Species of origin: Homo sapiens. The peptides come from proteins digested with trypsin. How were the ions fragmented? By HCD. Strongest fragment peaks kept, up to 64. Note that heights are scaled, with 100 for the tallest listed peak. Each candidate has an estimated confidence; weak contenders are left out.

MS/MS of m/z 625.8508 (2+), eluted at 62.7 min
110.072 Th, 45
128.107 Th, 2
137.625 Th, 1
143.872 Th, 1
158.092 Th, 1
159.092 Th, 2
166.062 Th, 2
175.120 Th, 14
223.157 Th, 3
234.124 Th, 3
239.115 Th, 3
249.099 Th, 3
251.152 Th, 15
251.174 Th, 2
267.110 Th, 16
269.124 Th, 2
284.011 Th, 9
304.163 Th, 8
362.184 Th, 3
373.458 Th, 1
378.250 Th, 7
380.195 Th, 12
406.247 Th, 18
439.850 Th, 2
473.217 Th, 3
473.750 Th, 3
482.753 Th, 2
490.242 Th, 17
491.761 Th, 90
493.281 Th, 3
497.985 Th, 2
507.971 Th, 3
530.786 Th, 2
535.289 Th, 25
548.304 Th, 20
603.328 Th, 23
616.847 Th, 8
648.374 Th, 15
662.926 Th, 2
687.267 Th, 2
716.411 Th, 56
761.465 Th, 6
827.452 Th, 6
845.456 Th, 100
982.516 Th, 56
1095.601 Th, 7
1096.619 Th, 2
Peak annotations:
845.456: y6
491.761: y7++
982.516: y7
716.411: y5
110.072: H immonium
535.289: b4
603.328: y4
548.304: y8++
406.247: b3
490.242: y3
267.110: int HE
648.374: b5
251.152: int LH
175.120: y1
380.195: int LHE
616.847: precursor-H2O++
304.163: y2
378.250: a3
1095.601: y8
761.465: b6
827.452: y6-H2O
223.157: int LH-CO
362.184: int LHE-H2O
239.115: int HE-CO
473.217: y3-NH3
249.099: int HE-H2O
493.281: int LHEL
159.092: W immonium
128.107: a1
251.174: b2-H2O
482.753: y7-H2O++
158.092: y1-NH3
Best hit: [Acetyl]-LLHELLWER
Posterior probability: 99%
Molecular formula: C59H91N15O15 | Calculated mass: 1249.6819 Da | Explained intensity: 94% | Protein match: Zinc finger MYND domain-containing protein 19 (ZMYND19, Q96E35) | Position in protein: 67-75 | Protein's organism: Homo sapiens | Residues the ladder does not order: none